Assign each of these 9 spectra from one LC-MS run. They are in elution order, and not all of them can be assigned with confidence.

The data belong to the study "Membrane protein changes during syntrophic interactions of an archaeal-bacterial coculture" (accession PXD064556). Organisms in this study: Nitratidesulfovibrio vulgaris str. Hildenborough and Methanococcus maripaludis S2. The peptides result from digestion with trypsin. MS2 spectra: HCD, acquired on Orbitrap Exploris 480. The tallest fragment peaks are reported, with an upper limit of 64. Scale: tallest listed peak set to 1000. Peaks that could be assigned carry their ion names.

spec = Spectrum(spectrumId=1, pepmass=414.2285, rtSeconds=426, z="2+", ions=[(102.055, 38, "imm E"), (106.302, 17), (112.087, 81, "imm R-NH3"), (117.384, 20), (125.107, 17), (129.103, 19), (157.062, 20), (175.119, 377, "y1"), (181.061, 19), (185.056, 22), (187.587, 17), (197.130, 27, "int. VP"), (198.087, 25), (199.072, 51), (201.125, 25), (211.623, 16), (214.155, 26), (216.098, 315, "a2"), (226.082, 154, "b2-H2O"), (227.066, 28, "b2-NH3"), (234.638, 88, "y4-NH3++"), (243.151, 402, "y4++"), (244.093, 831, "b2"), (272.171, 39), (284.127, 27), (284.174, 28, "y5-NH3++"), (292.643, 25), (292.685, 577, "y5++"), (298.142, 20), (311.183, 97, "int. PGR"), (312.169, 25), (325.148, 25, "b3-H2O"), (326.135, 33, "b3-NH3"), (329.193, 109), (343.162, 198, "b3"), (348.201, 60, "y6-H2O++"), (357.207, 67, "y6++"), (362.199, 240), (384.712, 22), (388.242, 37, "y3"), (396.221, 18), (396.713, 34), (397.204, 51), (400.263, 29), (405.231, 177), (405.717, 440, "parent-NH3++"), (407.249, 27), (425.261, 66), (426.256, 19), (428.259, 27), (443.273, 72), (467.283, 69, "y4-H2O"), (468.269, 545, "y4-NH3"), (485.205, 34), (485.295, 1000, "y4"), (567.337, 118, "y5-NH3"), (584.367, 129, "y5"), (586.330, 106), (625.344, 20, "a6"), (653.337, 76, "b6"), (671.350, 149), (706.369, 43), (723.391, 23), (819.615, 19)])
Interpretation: NEVPGRR
Confidence: 0.98
Elemental formula: C33H58N14O11
Precursor error: +1.8 ppm
Explained intensity: 78%
Cleavages seen: 5 of 6
Organism: Methanococcus maripaludis
Order taken from the database: G5-R6

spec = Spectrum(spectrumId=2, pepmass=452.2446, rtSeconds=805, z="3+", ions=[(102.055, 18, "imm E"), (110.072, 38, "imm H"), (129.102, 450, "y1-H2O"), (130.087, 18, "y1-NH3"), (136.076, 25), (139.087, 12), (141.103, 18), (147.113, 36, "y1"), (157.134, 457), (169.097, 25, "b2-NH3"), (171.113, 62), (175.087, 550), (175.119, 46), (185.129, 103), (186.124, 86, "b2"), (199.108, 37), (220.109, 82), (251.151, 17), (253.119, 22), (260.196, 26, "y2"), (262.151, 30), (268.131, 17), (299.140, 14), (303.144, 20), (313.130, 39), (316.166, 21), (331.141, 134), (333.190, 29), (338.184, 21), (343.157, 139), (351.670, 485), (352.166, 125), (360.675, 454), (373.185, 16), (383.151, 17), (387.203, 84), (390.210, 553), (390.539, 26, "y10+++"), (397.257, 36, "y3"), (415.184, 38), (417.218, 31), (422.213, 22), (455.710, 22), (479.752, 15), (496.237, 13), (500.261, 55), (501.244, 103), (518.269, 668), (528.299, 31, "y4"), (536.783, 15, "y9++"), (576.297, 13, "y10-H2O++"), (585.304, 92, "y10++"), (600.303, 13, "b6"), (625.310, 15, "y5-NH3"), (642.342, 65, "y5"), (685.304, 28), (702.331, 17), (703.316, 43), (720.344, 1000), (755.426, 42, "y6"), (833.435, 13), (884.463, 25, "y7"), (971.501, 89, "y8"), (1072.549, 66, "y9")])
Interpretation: GKPTSELNMHLK
Confidence: 0.90
Elemental formula: C58H99N17O18S
Precursor error: +3.3 ppm
Explained intensity: 18%
Cleavages seen: 10 of 11
Organism: Methanococcus maripaludis
Order taken from the database: G1-K2

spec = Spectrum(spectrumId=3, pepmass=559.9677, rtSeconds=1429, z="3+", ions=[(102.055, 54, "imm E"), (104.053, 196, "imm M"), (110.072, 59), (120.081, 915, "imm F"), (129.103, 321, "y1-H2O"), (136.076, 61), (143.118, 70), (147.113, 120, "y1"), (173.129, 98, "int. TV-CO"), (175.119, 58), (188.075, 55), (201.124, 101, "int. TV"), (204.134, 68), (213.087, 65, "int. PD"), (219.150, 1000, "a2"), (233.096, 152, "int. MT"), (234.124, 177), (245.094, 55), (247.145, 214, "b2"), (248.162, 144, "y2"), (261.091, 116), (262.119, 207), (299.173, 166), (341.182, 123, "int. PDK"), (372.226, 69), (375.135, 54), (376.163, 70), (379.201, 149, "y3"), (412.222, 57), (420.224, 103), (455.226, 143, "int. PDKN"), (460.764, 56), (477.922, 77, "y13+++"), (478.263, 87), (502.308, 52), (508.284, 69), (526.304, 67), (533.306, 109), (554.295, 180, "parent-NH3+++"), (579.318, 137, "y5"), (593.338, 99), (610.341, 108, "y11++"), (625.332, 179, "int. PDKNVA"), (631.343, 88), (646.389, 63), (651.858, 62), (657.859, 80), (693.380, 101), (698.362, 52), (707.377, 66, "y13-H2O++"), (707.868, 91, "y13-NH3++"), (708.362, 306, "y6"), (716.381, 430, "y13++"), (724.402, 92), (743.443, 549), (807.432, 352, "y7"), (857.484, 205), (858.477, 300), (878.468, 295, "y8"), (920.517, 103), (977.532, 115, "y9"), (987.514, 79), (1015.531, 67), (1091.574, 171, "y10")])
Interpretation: FVPDKNVAVETVMTK
Confidence: 0.99
Elemental formula: C75H124N18O23S
Precursor error: +0.3 ppm
Explained intensity: 62%
Cleavages seen: 11 of 14
Organism: Methanococcus maripaludis
Order taken from the database: F1-V2, P3-D4, T11-V12

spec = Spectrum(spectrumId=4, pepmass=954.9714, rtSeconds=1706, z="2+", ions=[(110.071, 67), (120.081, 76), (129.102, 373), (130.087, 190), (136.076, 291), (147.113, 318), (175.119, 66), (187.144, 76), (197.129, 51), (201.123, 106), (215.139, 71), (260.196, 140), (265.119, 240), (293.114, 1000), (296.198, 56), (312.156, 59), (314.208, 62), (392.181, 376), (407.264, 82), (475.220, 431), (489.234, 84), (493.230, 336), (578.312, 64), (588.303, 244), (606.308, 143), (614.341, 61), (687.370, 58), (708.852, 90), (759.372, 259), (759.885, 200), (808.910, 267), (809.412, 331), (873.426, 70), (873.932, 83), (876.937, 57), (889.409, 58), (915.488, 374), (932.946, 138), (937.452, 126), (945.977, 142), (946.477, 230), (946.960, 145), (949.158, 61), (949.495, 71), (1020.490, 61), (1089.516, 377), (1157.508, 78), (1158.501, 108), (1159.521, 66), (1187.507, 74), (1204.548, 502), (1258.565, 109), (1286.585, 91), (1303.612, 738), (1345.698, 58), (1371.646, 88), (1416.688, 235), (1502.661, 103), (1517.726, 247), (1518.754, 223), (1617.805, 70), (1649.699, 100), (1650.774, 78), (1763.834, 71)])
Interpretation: unassigned

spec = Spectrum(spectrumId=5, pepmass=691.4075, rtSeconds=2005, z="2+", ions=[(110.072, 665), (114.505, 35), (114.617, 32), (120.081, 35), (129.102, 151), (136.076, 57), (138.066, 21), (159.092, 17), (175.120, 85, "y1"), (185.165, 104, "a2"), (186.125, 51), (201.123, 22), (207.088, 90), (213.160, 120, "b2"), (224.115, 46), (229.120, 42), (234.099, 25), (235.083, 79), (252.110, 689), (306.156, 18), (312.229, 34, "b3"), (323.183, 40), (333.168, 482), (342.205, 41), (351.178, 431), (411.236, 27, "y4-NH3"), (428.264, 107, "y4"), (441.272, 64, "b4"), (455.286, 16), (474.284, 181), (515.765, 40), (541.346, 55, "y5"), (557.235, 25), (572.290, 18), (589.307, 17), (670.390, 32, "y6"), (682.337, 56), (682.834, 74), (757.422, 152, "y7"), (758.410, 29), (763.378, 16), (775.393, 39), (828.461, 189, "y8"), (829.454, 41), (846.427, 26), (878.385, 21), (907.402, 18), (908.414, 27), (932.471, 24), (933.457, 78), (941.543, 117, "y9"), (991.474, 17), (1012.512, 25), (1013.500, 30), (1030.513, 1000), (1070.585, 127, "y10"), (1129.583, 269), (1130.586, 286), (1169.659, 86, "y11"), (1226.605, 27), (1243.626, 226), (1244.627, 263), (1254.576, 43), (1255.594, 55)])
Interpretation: VIVELASEIPGVR
Confidence: 0.99
Elemental formula: C62H108N16O19
Precursor error: +2.0 ppm
Explained intensity: 18%
Cleavages seen: 9 of 12
Organism: Methanococcus maripaludis
Order taken from the database: V1-I2, P10-V12

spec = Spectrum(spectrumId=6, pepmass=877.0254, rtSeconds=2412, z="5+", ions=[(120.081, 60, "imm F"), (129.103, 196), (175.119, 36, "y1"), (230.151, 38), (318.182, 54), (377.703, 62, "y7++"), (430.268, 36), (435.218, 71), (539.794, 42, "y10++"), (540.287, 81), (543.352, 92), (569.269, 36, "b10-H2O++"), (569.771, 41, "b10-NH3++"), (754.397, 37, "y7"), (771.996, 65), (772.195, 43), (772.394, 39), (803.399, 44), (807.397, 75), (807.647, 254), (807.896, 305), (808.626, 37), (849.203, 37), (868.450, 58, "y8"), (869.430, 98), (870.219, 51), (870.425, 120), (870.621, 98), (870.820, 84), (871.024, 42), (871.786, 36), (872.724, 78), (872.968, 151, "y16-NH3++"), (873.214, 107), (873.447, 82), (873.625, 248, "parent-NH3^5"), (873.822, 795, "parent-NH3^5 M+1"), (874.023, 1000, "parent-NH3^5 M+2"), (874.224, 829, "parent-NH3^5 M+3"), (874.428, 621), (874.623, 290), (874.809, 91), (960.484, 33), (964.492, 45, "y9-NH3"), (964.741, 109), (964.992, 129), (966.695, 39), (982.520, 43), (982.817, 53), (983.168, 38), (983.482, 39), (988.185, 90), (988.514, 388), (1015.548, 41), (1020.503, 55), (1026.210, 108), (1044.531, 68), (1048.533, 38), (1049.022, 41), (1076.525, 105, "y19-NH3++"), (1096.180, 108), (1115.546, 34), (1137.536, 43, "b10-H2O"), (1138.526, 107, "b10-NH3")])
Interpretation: QPGEDYKTVHPPLEEMDFVEDYARDLVEPLNGAKEGHR
Confidence: 0.60

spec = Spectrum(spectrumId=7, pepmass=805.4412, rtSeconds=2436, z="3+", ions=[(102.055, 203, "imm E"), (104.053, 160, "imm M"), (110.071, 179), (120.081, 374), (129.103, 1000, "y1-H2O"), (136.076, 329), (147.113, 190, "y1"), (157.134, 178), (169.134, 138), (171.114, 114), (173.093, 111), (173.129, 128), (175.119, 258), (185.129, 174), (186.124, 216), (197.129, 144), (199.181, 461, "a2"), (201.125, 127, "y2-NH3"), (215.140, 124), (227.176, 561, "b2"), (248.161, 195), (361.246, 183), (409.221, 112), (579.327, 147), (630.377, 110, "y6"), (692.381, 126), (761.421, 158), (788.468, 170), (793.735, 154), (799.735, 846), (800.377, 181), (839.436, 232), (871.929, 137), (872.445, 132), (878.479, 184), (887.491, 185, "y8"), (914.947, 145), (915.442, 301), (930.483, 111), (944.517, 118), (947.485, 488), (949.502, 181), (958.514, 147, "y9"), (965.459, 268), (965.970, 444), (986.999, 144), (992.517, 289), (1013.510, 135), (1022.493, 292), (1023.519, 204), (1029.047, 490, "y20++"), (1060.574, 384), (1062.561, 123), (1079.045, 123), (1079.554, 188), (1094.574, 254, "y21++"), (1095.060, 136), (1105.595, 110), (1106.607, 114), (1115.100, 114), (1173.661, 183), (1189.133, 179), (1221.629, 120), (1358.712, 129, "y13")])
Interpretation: IIMPTDGSKISIEAAEQAIDLAK
Confidence: 0.90
Elemental formula: C105H180N26O36S
Precursor error: +10.1 ppm
Explained intensity: 28%
Cleavages seen: 7 of 22
Organism: Methanococcus maripaludis
Order taken from the database: P4-I10, S11-A14, E16-Q17, A18-A22
Probable co-eluting peptide: KVEYLGAGEILLTSMDADGTKDGYDLVLTK [z=4] - 248.161 is y2, 361.246 is y3, 761.421 is b7, 947.485 is b9, 1060.574 is b10, 1173.661 is b11

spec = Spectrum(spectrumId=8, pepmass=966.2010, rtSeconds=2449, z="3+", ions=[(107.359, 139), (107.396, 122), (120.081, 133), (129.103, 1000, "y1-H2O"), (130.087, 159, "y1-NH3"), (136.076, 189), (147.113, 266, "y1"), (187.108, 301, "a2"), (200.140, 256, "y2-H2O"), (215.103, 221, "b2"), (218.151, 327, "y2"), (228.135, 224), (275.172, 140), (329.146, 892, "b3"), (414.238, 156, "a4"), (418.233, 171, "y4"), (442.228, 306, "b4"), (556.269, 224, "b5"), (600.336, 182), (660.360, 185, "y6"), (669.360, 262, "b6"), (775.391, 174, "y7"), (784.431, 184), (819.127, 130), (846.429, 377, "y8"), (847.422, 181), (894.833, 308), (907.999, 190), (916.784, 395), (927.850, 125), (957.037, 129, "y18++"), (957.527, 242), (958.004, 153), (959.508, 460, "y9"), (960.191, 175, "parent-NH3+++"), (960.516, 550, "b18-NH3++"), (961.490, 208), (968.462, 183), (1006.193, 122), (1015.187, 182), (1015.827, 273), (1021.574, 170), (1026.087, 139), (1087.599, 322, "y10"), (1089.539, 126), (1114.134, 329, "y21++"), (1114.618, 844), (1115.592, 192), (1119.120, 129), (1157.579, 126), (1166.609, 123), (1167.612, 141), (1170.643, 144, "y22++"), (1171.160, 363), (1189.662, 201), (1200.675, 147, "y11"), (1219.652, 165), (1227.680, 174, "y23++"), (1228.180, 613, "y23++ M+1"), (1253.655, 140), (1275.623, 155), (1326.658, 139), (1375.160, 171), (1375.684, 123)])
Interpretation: DVNINIGEKVSVLNAEIKLADIEAEAK isolated at M+1
Confidence: 0.90
Elemental formula: C126H215N33O44
Explained intensity: 53%
Cleavages seen: 15 of 26
Order taken from the database: D1-V2, G7-K9, V10-E16, I22-E23, A24-E25

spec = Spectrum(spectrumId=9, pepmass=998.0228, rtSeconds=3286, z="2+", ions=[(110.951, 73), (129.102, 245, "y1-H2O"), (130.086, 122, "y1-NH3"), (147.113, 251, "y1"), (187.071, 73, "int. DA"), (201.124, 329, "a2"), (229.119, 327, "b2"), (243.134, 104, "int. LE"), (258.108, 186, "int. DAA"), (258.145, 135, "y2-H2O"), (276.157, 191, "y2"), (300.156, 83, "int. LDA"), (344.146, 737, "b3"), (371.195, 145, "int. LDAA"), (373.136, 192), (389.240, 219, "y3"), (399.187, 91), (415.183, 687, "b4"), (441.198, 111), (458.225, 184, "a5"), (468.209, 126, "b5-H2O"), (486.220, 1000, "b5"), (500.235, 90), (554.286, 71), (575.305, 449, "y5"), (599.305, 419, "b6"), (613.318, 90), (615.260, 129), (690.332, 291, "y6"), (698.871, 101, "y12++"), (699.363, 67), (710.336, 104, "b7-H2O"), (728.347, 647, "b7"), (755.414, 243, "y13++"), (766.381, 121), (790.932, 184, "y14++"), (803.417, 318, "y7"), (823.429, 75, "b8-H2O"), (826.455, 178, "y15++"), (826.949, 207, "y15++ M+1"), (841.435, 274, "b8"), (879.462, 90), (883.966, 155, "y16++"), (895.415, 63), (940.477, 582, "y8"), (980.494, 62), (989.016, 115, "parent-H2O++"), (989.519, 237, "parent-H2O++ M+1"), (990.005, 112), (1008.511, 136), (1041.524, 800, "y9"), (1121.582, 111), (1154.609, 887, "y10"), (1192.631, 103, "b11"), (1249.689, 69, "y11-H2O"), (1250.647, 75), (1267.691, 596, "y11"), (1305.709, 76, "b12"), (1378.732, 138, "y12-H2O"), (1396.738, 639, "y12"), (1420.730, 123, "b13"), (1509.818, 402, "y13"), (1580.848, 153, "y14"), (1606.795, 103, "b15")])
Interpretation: DLDAALEILTHLDGELEK
Confidence: 0.99
Elemental formula: C87H143N21O32
Precursor error: +5.1 ppm
Explained intensity: 89%
Cleavages seen: 15 of 17
Organism: Methanococcus maripaludis
Order taken from the database: D1-L2, G14-E15